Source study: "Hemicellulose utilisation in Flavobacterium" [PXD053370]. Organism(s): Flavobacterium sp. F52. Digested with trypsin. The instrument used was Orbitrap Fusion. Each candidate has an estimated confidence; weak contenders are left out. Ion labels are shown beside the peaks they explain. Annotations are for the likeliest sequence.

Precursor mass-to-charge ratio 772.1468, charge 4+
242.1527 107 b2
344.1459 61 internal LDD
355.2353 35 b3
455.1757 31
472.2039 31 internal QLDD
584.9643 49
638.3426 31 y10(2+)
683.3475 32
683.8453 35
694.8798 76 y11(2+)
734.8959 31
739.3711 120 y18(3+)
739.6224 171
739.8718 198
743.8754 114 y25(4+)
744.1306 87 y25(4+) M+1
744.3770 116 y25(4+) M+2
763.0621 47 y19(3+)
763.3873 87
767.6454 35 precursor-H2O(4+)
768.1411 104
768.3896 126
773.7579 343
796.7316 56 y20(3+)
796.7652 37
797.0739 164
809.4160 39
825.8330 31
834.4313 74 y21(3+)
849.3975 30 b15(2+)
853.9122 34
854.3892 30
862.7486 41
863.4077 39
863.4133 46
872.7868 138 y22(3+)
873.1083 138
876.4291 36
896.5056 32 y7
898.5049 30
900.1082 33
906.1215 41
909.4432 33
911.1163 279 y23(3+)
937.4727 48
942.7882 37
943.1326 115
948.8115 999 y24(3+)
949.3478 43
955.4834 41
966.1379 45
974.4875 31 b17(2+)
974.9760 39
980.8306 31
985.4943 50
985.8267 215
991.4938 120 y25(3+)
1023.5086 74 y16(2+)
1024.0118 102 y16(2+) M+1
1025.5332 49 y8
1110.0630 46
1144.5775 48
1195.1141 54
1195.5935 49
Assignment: IQLDDITAGIHNNYELHLEQVEQHKK
Posterior probability: 99%
Other contenders: nothing close
Elemental formula: C135H213N39O44 | Calculated monoisotopic mass: 3084.5629 Da | Intensity explained: 50% | Bonds covered: 14 of 25 | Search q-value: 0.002 | Precursor neutral mass: 3084.558 Da | Residues the ladder does not order: G9-I10, H11-E15, Q20-K26